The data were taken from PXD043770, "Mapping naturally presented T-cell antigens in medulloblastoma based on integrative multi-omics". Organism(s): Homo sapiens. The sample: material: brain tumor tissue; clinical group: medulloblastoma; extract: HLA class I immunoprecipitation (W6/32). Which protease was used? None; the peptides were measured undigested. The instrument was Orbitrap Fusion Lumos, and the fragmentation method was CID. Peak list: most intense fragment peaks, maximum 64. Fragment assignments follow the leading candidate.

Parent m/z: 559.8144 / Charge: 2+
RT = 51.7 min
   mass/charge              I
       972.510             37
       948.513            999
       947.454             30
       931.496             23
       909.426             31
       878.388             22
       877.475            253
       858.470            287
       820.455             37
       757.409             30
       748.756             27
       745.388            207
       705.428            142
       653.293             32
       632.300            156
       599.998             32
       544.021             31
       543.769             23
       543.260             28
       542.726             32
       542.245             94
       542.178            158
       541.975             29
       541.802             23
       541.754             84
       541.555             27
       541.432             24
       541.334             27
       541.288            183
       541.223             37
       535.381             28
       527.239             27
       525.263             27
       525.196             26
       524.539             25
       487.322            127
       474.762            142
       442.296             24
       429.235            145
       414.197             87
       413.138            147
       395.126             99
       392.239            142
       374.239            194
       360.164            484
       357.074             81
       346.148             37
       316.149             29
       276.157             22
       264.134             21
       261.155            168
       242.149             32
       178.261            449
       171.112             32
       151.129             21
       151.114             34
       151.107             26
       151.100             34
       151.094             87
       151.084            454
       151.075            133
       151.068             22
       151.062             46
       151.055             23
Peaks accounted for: y2 = 261.155, y3 = 374.239, y4 = 487.322, y6 = 705.428, y7 = 820.455, y8 = 877.475, y9 = 948.513, y9^2+ = 474.762, b2 = 171.112, b3 = 242.149, b5 = 414.197, b7 = 632.300, b8 = 745.388, b9 = 858.470, b10 = 972.510, y5-NH3 = 541.334, b6-H2O = 543.260
Proposed sequence: AVAGDFALINK
ID confidence: 99%
Modified residues: none | Molecular formula: C51H83N13O15 | Theoretical neutral mass: 1117.6132 Da | Precursor mass error: +1.0 ppm | Bonds covered: 8 of 10 | Taxon: Homo sapiens